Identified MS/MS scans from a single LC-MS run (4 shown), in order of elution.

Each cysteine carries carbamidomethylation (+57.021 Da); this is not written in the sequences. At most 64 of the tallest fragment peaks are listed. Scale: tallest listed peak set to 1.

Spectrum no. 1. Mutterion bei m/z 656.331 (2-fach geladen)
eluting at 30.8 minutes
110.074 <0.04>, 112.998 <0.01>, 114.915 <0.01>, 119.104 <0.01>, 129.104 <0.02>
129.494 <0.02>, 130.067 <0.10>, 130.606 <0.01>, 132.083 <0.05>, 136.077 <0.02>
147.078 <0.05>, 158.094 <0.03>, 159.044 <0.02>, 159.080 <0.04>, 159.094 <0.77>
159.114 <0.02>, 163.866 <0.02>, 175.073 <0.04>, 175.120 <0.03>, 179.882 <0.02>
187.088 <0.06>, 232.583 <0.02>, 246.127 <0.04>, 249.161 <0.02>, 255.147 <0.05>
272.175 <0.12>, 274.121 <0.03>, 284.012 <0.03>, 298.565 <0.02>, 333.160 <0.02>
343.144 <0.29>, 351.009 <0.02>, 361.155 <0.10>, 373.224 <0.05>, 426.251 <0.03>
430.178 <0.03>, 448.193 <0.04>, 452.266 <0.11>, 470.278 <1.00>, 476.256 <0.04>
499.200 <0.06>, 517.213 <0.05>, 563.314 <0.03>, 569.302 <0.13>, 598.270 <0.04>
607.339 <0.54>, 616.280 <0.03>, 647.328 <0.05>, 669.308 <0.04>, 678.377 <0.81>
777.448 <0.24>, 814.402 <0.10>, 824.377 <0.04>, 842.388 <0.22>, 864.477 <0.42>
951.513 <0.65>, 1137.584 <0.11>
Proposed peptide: SSWSSVAHPTPR
Chance of being right: 99%
Ion assignments: [(175.120, "y1"), (272.175, "y2"), (373.224, "y3"), (470.278, "y4"), (607.339, "y5"), (678.377, "y6"), (777.448, "y7"), (864.477, "y8"), (951.513, "y9"), (476.256, "y9 2+"), (569.302, "y10 2+"), (175.073, "b2"), (361.155, "b3"), (448.193, "b4"), (842.388, "b8"), (158.094, "y1-NH3"), (255.147, "y2-NH3"), (452.266, "y4-H2O"), (343.144, "b3-H2O"), (430.178, "b4-H2O"), (517.213, "b5-H2O"), (616.280, "b6-H2O"), (824.377, "b8-H2O"), (147.078, "a2"), (333.160, "a3"), (647.328, "prec-H2O 2+"), (246.127, "int. SW-CO"), (274.121, "int. SW"), (110.074, "immonium H"), (159.094, "immonium W")]

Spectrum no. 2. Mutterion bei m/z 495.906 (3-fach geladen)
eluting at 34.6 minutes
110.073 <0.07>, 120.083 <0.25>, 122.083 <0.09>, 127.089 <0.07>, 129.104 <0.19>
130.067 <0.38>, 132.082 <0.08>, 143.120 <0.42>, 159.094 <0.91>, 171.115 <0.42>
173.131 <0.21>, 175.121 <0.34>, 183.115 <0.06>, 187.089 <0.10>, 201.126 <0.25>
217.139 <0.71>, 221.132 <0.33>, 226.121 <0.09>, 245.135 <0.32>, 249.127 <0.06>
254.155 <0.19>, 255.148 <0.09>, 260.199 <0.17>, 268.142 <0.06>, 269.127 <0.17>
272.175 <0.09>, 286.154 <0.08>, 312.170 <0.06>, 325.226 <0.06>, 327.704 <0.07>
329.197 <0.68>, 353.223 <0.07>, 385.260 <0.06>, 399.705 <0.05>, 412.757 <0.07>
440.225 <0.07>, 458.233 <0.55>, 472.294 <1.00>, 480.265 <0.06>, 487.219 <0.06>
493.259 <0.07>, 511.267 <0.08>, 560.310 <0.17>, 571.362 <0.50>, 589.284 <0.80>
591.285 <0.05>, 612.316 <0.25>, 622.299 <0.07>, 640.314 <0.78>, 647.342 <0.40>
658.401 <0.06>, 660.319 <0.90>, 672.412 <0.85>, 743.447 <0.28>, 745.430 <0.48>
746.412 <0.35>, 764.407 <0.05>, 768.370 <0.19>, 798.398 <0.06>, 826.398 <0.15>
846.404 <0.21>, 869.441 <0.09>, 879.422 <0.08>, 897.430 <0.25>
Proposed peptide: ERPQEWAMEGPR
Chance of being right: 99%
Ion assignments: [(175.121, "y1"), (272.175, "y2"), (329.197, "y3"), (589.284, "y5"), (660.319, "y6"), (846.404, "y7"), (286.154, "b2"), (511.267, "b4"), (640.314, "b5"), (826.398, "b6"), (897.430, "b7"), (255.148, "y2-NH3"), (312.170, "y3-NH3"), (440.225, "y4-H2O"), (268.142, "b2-H2O"), (269.127, "b2-NH3"), (493.259, "b4-H2O"), (622.299, "b5-H2O"), (879.422, "b7-H2O"), (612.316, "a5"), (798.398, "a6"), (869.441, "a7"), (159.094, "immonium W")]

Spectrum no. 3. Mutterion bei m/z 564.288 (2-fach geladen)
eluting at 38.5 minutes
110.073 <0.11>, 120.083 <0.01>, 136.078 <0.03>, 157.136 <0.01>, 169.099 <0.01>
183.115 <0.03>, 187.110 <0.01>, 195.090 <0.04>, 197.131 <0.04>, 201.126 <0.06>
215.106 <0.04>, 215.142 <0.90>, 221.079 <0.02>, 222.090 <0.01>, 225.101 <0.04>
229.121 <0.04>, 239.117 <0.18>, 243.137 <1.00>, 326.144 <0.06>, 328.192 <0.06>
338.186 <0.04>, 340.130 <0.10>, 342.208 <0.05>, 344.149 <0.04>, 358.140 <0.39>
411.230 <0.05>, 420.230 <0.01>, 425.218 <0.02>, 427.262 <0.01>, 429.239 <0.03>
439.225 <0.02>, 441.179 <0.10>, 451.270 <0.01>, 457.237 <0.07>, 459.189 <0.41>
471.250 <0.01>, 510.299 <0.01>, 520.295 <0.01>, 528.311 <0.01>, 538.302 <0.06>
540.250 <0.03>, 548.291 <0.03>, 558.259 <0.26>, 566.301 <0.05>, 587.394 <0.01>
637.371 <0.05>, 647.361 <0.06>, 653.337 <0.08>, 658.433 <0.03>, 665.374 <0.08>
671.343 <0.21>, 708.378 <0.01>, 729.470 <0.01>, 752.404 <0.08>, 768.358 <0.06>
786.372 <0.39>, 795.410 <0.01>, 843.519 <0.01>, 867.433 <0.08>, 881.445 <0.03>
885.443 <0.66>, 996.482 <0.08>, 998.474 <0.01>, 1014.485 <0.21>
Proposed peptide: IEVDLVTHSD
Chance of being right: 99%
Ion assignments: [(221.079, "y2"), (358.140, "y3"), (459.189, "y4"), (558.259, "y5"), (671.343, "y6"), (786.372, "y7"), (885.443, "y8"), (1014.485, "y9"), (243.137, "b2"), (342.208, "b3"), (457.237, "b4"), (340.130, "y3-H2O"), (441.179, "y4-H2O"), (540.250, "y5-H2O"), (653.337, "y6-H2O"), (768.358, "y7-H2O"), (867.433, "y8-H2O"), (996.482, "y9-H2O"), (439.225, "b4-H2O"), (215.142, "a2"), (429.239, "a4"), (183.115, "int. VT-H2O"), (187.110, "int. VD-CO"), (201.126, "int. VT"), (215.106, "int. VD"), (225.101, "int. HS"), (229.121, "int. EV"), (239.117, "int. TH"), (328.192, "int. VDL"), (338.186, "int. VTH"), (344.149, "int. EVD"), (425.218, "int. VTHS"), (427.262, "int. VDLV"), (451.270, "int. LVTH"), (110.073, "immonium H")]

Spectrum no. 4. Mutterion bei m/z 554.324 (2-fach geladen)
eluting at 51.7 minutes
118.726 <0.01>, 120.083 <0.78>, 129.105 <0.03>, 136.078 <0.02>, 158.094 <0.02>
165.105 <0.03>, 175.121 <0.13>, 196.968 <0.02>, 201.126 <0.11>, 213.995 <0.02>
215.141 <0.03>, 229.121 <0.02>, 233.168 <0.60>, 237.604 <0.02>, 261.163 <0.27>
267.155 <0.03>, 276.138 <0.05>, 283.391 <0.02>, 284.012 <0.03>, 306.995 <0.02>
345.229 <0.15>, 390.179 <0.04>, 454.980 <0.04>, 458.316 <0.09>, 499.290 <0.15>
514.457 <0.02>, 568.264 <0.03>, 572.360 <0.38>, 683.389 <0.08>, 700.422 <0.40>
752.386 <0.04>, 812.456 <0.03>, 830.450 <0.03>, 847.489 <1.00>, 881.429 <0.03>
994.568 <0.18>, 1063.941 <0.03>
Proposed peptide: LFFQNLGIR
Chance of being right: 99%
Ion assignments: [(175.121, "y1"), (345.229, "y3"), (458.316, "y4"), (572.360, "y5"), (700.422, "y6"), (847.489, "y7"), (994.568, "y8"), (261.163, "b2"), (158.094, "y1-NH3"), (683.389, "y6-NH3"), (233.168, "a2"), (276.138, "int. FQ"), (120.083, "immonium F")]

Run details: Sample species: Homo sapiens. The experiment used HCD for fragmentation.